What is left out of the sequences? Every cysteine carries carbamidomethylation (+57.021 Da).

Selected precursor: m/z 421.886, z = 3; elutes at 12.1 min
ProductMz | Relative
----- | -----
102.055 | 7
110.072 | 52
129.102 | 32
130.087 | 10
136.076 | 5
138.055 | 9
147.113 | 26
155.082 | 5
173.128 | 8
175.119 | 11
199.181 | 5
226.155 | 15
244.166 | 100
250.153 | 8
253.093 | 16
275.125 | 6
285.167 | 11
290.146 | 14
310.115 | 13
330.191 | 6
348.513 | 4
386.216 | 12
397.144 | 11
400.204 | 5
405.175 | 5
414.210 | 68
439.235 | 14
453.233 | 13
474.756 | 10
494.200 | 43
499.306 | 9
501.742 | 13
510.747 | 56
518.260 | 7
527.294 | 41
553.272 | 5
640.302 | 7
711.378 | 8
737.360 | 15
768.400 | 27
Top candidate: RQEIPSGHDPK
Estimated probability: 99%
PTMs: none; Intensity explained: 82%; Cleavages seen: 9 of 10; Neutral mass: 1262.636 Da; Residues whose order the peaks leave open: R1-Q2
Fragment matches: y1 147.113 | y2 244.166 | y5 553.272 | y6 640.302 | y7 737.360 | b2 285.167 | b3 414.210 | b4 527.294 | b6 711.378 | b7 768.400 | b8^2 453.233 | b9^2 510.747 | y1-18 129.102 | y1-17 130.087 | y2-18 226.155 | b9-18^2 501.742 | a3 386.216 | int HD 253.093 | int GHD 310.115 | int SGHD 397.144 | int PSGHD 494.200 | immonium E 102.055 | immonium H 110.072

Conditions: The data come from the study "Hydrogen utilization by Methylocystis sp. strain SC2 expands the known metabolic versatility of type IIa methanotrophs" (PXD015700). The sample material stems from Methylocystis hydrogenophila. Sample conditions: strain: SC2; material: cells. Digestion protease: trypsin. Instrument of acquisition: Q Exactive.